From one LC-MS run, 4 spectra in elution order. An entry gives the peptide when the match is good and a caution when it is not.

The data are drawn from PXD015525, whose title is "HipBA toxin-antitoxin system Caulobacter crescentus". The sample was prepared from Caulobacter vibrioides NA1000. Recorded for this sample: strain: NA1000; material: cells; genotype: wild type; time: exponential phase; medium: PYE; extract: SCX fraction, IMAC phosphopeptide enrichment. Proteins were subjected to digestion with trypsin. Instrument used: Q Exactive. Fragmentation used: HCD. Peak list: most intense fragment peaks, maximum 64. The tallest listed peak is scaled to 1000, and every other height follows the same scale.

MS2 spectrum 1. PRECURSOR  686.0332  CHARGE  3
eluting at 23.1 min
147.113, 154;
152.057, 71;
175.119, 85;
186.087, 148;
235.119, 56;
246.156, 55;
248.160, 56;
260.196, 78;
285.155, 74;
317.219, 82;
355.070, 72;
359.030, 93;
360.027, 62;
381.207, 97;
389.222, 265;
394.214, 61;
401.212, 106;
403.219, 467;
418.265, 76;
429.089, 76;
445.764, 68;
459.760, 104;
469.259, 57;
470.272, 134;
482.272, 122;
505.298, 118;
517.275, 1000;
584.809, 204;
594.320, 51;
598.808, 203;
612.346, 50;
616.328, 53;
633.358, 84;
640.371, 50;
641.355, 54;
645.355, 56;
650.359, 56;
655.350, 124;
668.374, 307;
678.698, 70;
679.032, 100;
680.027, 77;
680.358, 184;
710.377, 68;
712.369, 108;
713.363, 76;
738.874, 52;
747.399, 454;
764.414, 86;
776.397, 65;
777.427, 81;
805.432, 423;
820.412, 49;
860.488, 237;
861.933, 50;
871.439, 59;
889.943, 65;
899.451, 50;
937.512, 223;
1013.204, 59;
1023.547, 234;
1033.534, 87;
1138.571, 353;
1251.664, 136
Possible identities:
1) [+27.9949]-LATRPTHLDYLNQSTGLK | probable
Modifications: formylation on the N-terminus; Formula: C90H146N26O29; Calculated monoisotopic mass: 2055.0749 Da; Precursor error: +1.4 ppm; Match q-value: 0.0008; Protein: YciI-like protein (CCNA_00067, A0A0H3C3P4); Residues the ladder does not order: L1-R4, P5-T6
Peak assignments: 147.113 (y1); 260.196 (y2); 317.219 (y3); 394.214 (b7-H2O 2+); 403.219 (b7 2+); 418.265 (y4); 459.760 (b8 2+); 470.272 (b4); 505.298 (y5); 517.275 (b9 2+); 598.808 (b10 2+); 616.328 (y6-NH3); 633.358 (y6); 650.359 (b6-H2O); 655.350 (b11 2+); 668.374 (b6); 680.027 (prec-H2O 3+); 680.358 (prec-NH3 3+); 712.369 (b12 2+); 747.399 (y7); 776.397 (b13 2+); 805.432 (b7); 860.488 (y8); 861.933 (b15-NH3 2+); 889.943 (b16-H2O 2+); 1023.547 (y9); 1033.534 (b9); 1138.571 (y10); 1251.664 (y11)

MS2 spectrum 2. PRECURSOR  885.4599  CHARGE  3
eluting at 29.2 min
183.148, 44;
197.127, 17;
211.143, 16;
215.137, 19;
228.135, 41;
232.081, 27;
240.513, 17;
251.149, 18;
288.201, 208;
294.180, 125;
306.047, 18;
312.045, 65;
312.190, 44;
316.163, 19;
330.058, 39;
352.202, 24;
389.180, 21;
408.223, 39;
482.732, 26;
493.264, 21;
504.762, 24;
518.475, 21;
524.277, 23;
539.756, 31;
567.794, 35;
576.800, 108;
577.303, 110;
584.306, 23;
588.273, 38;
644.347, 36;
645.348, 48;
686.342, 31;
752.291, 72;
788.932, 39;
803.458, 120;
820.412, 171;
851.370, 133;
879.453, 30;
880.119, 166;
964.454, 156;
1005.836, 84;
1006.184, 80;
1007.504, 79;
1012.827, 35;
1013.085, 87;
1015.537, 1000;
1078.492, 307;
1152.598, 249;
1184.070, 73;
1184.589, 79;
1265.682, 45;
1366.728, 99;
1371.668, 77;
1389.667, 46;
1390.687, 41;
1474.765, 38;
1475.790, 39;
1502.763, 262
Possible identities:
1) [+27.9949]-RYESGMVINPLTIHPDTTLAEIR | outside chance
2) RYES[+27.9949]GMVINPLTIHPDTTLAEIR | outside chance
Same sequence; the site is what is uncertain.
Peak assignments under the best match: 183.148 (internal-PL-CO); 197.127 (internal-LT-H2O); 211.143 (internal-PL); 215.137 (internal-LT); 228.135 (internal-IN); 251.149 (internal-IH); 288.201 (y2); 294.180 (internal-PLT-H2O); 312.190 (internal-PLT); 482.732 (b8 2+); 539.756 (b9 2+); 567.794 (y10-H2O 2+); 576.800 (y10 2+); 577.303 (y10 2+ M+1); 588.273 (b10 2+); 686.342 (b12-H2O 2+); 752.291 (b6); 788.932 (y14 2+); 803.458 (y7); 820.412 (b14 2+); 851.370 (b7); 879.453 (prec-H2O 3+); 964.454 (b8); 1015.537 (y9); 1078.492 (b9); 1152.598 (y10); 1184.070 (b21 2+); 1265.682 (y11); 1366.728 (y12); 1371.668 (b12-H2O); 1389.667 (b12); 1474.765 (a13); 1502.763 (b13)

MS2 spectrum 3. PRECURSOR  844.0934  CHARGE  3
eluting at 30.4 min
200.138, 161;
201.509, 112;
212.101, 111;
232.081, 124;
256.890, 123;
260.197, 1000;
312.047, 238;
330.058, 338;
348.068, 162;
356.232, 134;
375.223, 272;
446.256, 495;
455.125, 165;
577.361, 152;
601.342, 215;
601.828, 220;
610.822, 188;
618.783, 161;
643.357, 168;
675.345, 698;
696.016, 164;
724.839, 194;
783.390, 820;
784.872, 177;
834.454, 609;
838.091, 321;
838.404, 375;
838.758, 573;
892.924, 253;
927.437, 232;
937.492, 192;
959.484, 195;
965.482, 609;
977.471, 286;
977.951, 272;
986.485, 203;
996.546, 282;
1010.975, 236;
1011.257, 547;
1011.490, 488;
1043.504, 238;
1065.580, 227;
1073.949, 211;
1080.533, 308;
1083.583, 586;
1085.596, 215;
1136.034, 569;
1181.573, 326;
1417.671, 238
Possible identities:
1) LW[+31.9898]RLPLNASHETDMSSTIADLK | probable
Modifications: dioxidation on W2; Formula: C109H176N30O37S; Calculated monoisotopic mass: 2529.2533 Da; Precursor error: +2.0 ppm; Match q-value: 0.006; Protein: Probable cytosol aminopeptidase (pepA, A0A0H3C759); Residues the ladder does not order: L1-L4, P5-A8, S15-I18, L21-K22
Peak assignments: 260.197 (y2); 375.223 (y3); 446.256 (y4); 601.342 (b4); 601.828 (b10-H2O 2+); 610.822 (b10 2+); 643.357 (y6-NH3); 675.345 (b11 2+); 783.390 (b13 2+); 834.454 (y8); 838.091 (prec-H2O 3+); 838.404 (prec-NH3 3+); 927.437 (b16-NH3 2+); 965.482 (y9); 977.471 (b17-H2O 2+); 977.951 (b17-NH3 2+); 996.546 (b8); 1065.580 (b9-H2O); 1080.533 (y10); 1083.583 (b9); 1136.034 (b20 2+); 1181.573 (y11)

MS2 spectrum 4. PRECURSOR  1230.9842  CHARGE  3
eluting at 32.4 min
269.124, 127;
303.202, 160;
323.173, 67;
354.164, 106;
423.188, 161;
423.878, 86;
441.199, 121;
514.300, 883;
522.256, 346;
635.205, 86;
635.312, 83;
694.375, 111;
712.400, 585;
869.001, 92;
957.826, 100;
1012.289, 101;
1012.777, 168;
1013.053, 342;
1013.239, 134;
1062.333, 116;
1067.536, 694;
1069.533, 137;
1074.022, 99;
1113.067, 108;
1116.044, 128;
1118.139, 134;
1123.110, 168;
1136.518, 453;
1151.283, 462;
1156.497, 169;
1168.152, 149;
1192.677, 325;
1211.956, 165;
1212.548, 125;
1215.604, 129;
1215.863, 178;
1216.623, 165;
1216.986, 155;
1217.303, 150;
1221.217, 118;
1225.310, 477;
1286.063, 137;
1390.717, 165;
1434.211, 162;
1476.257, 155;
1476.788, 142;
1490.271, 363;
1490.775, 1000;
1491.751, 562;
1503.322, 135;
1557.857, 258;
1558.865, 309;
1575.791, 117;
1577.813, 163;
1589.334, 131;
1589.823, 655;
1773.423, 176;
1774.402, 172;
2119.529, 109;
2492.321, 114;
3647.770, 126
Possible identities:
1) [+27.9949]-PDLSVFPITQRWPAERPDQIQLYSLPTPNGVK | outside chance
Peak assignments: 269.124 (internal-PNG); 303.202 (y3); 354.164 (b3); 423.188 (b4-H2O); 441.199 (b4); 514.300 (y5); 522.256 (b5-H2O); 694.375 (y7-H2O); 712.400 (y7); 1067.536 (b18 2+); 1225.310 (prec-NH3 3+); 1490.271 (b25 2+); 1490.775 (b25 2+ M+1); 1557.857 (y14); 1558.865 (y14 M+1); 1589.334 (b27 2+)